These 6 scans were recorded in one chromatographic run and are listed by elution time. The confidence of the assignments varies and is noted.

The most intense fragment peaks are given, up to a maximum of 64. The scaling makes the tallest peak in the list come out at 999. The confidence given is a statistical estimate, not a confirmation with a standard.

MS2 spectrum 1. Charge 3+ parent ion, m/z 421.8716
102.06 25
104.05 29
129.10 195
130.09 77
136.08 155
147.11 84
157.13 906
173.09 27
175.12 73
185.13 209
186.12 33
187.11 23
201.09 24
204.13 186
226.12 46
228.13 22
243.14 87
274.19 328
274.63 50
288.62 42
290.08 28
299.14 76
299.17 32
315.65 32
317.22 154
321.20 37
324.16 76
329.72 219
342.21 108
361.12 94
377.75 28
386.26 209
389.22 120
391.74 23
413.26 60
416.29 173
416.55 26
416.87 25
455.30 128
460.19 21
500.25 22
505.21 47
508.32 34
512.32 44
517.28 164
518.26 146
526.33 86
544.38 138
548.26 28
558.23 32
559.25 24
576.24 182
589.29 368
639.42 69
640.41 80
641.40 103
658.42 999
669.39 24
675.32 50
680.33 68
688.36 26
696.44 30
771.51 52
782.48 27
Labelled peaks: 102.06 -> immonium E, 175.12 -> y1, 274.19 -> y2, 288.62 -> b5++, 361.12 -> C(+71.04)DA internal, 389.22 -> y3, 460.19 -> C(+71.04)DAV internal, 500.25 -> y4-H2O, 505.21 -> b4, 518.26 -> y4, 558.23 -> b5-H2O, 576.24 -> b5, 589.29 -> y5, 675.32 -> b6, 688.36 -> y6
Peptide matches: {"SKC(+71.04)DAVAEDVR": "70%"}

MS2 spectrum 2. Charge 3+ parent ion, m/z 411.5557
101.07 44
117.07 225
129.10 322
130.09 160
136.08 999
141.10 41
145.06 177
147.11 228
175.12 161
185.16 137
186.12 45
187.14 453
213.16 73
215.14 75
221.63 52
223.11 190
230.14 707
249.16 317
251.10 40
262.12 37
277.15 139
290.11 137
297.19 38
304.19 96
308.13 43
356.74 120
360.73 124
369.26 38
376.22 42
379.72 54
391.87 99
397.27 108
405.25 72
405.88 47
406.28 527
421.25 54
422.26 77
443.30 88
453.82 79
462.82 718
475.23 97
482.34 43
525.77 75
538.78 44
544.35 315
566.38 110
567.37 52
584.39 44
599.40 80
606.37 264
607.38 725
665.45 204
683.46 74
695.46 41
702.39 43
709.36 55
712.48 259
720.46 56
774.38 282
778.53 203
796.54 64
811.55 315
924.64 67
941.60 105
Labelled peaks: 101.07 -> immonium Q, 136.08 -> immonium Y, 175.12 -> y1, 221.63 -> y3-NH3++, 230.14 -> y3++, 379.72 -> y6++, 405.88 -> p-NH3+++, 475.23 -> b3, 525.77 -> y8++, 774.38 -> b6
Peptide matches: {"(+26.02)-RYELADQRR": "60%"}

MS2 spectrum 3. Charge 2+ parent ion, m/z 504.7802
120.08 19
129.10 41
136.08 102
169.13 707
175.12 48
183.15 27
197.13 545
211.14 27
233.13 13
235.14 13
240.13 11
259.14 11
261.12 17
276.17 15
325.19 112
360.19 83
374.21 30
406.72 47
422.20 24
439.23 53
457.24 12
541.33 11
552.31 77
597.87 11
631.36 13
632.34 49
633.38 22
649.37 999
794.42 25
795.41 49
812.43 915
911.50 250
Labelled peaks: 136.08 -> immonium Y, 169.13 -> a2, 175.12 -> y1, 183.15 -> PL-CO internal, 197.13 -> b2, 211.14 -> PL internal, 233.13 -> YP-CO internal, 259.14 -> y2-NH3, 261.12 -> YP internal, 276.17 -> y2, 325.19 -> y5++, 360.19 -> b3, 374.21 -> YPL internal, 406.72 -> y6++, 422.20 -> y3-NH3, 439.23 -> y3, 457.24 -> b4, 552.31 -> y4, 631.36 -> y5-H2O, 632.34 -> y5-NH3, 649.37 -> y5, 794.42 -> y6-H2O, 795.41 -> y6-NH3, 812.43 -> y6, 911.50 -> y7
Peptide matches: {"PVYPLYTR": "99%"}
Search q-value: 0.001; Source protein: Orotate phosphoribosyltransferase (pyrE, B2UPP1); Order taken from the database: none

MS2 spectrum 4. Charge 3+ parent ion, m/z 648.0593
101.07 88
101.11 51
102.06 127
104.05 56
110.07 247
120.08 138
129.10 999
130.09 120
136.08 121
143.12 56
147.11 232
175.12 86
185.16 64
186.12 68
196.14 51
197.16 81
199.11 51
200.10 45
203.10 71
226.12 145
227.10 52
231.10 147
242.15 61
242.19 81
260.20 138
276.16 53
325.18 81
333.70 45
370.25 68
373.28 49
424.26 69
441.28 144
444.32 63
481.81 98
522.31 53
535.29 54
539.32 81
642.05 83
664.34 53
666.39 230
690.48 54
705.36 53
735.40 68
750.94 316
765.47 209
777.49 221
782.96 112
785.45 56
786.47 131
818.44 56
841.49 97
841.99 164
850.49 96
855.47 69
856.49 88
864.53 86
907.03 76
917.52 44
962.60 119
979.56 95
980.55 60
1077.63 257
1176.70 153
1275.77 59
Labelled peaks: 101.07 -> immonium Q, 101.11 -> a1, 120.08 -> immonium F, 129.10 -> y1-H2O, 130.09 -> y1-NH3, 147.11 -> y1, 186.12 -> GK internal, 200.10 -> QA internal, 226.12 -> PQ internal, 242.15 -> IQ internal, 242.19 -> b2, 260.20 -> y2, 325.18 -> b6-NH3++, 333.70 -> b6++, 370.25 -> b3, 373.28 -> y3, 424.26 -> b4-NH3, 441.28 -> b4, 444.32 -> y4, 481.81 -> y9++, 539.32 -> y10++, 642.05 -> p-NH3+++, 666.39 -> b6, 750.94 -> y14++, 777.49 -> y7, 786.47 -> y15++, 841.49 -> b16++, 841.99 -> y16-NH3++, 850.49 -> y16++, 864.53 -> b8, 907.03 -> y17++, 962.60 -> y9, 979.56 -> b9, 1077.63 -> y10, 1176.70 -> y11, 1275.77 -> y12
Peptide matches: {"KIQAPQVVDGKSFVALLK via the M+1 peak": "99%"}
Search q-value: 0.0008; Source protein: Sulfatase (Amuc_1755, B2UML7); Order taken from the database: P5-Q6, G10-K11, S12-V14

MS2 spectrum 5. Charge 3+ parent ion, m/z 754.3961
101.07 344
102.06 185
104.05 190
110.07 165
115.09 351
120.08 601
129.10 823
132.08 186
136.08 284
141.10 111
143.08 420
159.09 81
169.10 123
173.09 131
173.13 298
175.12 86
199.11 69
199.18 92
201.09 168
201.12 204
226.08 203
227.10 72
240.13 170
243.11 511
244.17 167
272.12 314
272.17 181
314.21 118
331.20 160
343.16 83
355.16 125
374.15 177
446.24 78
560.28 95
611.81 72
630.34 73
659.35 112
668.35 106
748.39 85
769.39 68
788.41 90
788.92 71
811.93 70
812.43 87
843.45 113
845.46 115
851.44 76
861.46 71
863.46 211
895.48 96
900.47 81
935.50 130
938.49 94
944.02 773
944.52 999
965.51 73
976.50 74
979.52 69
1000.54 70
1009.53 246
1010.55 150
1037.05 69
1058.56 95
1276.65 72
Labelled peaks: 101.07 -> immonium Q, 102.06 -> immonium E, 104.05 -> immonium M, 129.10 -> y1-H2O, 136.08 -> immonium Y, 226.08 -> b2-NH3, 243.11 -> b2, 244.17 -> y2, 272.12 -> y5-NH3++, 331.20 -> y3, 343.16 -> DIN internal, 374.15 -> b3, 748.39 -> p-NH3+++, 895.48 -> y15++, 935.50 -> y16-NH3++, 944.02 -> y16++, 944.52 -> y16++ 13C, 1009.53 -> y17++
Peptide matches: {"NQMPTLEYILIRDINDSPK via the M+1 peak": "90%"}
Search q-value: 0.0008; Source protein: Probable dual-specificity RNA methyltransferase RlmN (rlmN, B2UNF2); Order taken from the database: N1-Q2, T5-D16, P18-K19

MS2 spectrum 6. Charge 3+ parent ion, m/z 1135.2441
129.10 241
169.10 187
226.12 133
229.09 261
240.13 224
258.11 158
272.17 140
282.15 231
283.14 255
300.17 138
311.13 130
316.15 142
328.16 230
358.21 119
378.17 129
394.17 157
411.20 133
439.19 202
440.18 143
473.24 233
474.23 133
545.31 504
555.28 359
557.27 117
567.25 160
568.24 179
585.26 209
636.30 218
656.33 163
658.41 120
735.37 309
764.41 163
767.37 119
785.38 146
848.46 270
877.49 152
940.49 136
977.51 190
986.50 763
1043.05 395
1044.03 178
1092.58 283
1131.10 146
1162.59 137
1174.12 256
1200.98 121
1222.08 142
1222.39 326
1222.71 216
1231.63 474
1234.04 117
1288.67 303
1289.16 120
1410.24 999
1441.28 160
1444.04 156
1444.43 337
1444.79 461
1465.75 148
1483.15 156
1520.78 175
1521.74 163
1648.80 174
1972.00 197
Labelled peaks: 229.09 -> b3, 272.17 -> y2, 300.17 -> a4, 311.13 -> b4-NH3, 328.16 -> b4, 358.21 -> PFI internal, 378.17 -> DYV internal, 439.19 -> b5-H2O, 440.18 -> b5-NH3, 473.24 -> PFID internal, 557.27 -> a6, 567.25 -> b6-H2O, 568.24 -> b6-NH3, 585.26 -> b6, 636.30 -> PFIDY internal, 735.37 -> PFIDYV internal, 977.51 -> y17-H2O++, 986.50 -> y17++, 1043.05 -> y18++, 1092.58 -> y19++, 1162.59 -> y9, 1174.12 -> y20++, 1231.63 -> y21++, 1410.24 -> y24++, 1465.75 -> y25-NH3++, 1648.80 -> y14, 1972.00 -> y17
Peptide matches: {"GNGVEQPFIDYVLPLIQGETAMQKEC(+71.04)SLPR": "35%"}

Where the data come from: Species sampled: Akkermansia muciniphila ATCC BAA-835. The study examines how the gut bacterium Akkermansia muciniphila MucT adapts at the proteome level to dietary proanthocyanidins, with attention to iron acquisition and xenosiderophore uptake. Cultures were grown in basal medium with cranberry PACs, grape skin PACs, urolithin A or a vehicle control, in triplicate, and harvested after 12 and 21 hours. The sample: strain: MucT (ATCC BAA-835); material: cells; medium: basal medium; treatment: vehicle control; time: 21 h. Digest: trypsin. Which instrument and fragmentation? Orbitrap Exploris 480 and HCD.